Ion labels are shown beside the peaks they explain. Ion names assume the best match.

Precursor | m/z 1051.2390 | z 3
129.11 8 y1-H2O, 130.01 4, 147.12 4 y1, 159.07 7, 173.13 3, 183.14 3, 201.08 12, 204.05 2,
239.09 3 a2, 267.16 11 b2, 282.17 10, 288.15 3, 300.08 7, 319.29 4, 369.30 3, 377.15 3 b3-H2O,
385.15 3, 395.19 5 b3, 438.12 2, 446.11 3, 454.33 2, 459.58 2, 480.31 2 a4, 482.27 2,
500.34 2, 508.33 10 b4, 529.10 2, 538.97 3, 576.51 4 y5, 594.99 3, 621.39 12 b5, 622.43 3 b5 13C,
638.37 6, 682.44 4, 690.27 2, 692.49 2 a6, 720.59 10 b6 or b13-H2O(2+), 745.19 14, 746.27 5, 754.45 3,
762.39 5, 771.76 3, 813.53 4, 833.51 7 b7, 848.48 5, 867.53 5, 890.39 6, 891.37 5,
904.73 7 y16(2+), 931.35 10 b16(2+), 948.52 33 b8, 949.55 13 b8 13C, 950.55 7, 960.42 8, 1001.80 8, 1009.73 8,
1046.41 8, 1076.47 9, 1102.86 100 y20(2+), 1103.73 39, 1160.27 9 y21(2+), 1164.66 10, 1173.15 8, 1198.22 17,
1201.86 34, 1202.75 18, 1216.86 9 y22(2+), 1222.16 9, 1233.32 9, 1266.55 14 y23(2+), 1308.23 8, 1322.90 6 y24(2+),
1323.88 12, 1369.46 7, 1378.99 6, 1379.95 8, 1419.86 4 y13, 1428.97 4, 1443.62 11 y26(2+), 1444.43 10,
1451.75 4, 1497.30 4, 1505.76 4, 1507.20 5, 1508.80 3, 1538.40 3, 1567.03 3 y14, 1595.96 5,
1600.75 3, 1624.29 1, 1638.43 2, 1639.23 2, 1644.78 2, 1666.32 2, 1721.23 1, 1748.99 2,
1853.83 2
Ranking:
* HEQILVLDPPSDLKFKGPFTDVVTTNLK - high, 90%
Molecular formula: C145H231N35O43
Error: -0.4 ppm
Matched intensity: 41%
Bonds covered: 13 of 27
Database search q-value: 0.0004
Observed mass: 3150.695 Da
Order not shown by the fragments: H1-E2, P9-D12, L13-K14, G17-V23, T24-L27

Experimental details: The material is from Mus musculus. Recorded for this sample: strain: Swiss; material: brain synaptic membrane fraction; time: postnatal day 15; extract: immunoprecipitation, on-bead tryptic digest. The peptides result from digestion with trypsin. Mass spectrometer Orbitrap Fusion Lumos, fragmentation HCD. Fragment tolerance: 0.5 m/z.